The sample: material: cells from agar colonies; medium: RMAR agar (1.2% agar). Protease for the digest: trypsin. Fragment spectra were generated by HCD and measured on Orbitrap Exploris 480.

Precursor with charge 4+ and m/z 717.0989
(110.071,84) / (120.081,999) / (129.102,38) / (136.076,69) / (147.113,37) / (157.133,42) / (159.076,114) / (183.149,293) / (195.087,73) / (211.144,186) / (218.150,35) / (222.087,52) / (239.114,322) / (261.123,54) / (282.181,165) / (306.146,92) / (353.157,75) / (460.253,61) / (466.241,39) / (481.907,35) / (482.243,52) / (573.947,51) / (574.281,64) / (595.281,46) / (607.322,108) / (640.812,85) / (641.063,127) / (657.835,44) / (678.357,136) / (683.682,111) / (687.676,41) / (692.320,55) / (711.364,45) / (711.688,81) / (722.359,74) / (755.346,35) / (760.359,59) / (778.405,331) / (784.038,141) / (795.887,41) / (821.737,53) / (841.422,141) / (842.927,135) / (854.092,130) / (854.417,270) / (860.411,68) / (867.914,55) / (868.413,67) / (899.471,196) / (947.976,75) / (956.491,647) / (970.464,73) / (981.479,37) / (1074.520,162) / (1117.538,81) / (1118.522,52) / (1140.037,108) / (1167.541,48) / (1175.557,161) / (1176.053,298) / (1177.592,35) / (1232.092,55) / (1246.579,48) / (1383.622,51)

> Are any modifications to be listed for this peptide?
Modifications to report: none.

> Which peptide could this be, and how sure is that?
TGFPLAMGENLHTIHEFEYAFNQAK (prob. 0.99)

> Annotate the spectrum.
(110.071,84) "imm. H" / (120.081,999) "imm. F" / (129.102,38) "y1-18" / (136.076,69) "imm. Y" / (147.113,37) "y1" / (157.133,42) "unassigned" / (159.076,114) "b2" / (183.149,293) "int. PL-28" / (195.087,73) "unassigned" / (211.144,186) "int. PL" / (218.150,35) "y2" / (222.087,52) "unassigned" / (239.114,322) "int. HT" / (261.123,54) "unassigned" / (282.181,165) "int. PLA" / (306.146,92) "b3" / (353.157,75) "unassigned" / (460.253,61) "y4" / (466.241,39) "int. NLHT" / (481.907,35) "unassigned" / (482.243,52) "unassigned" / (573.947,51) "unassigned" / (574.281,64) "unassigned" / (595.281,46) "unassigned" / (607.322,108) "y5" / (640.812,85) "y22^4" / (641.063,127) "y22^4 13C" / (657.835,44) "unassigned" / (678.357,136) "y6" / (683.682,111) "unassigned" / (687.676,41) "unassigned" / (692.320,55) "y11^2" / (711.364,45) "unassigned" / (711.688,81) "unassigned" / (722.359,74) "unassigned" / (755.346,35) "unassigned" / (760.359,59) "y19^3" / (778.405,331) "unassigned" / (784.038,141) "y20^3" / (795.887,41) "unassigned" / (821.737,53) "y21^3" / (841.422,141) "y7" / (842.927,135) "unassigned" / (854.092,130) "y22^3" / (854.417,270) "unassigned" / (860.411,68) "unassigned" / (867.914,55) "y14^2" / (868.413,67) "y14^2 13C" / (899.471,196) "unassigned" / (947.976,75) "unassigned" / (956.491,647) "unassigned" / (970.464,73) "y8" / (981.479,37) "y16^2" / (1074.520,162) "y18^2" / (1117.538,81) "y9" / (1118.522,52) "unassigned" / (1140.037,108) "y19^2" / (1167.541,48) "unassigned" / (1175.557,161) "y20^2" / (1176.053,298) "y20^2 13C" / (1177.592,35) "unassigned" / (1232.092,55) "y21^2" / (1246.579,48) "y10" / (1383.622,51) "y11"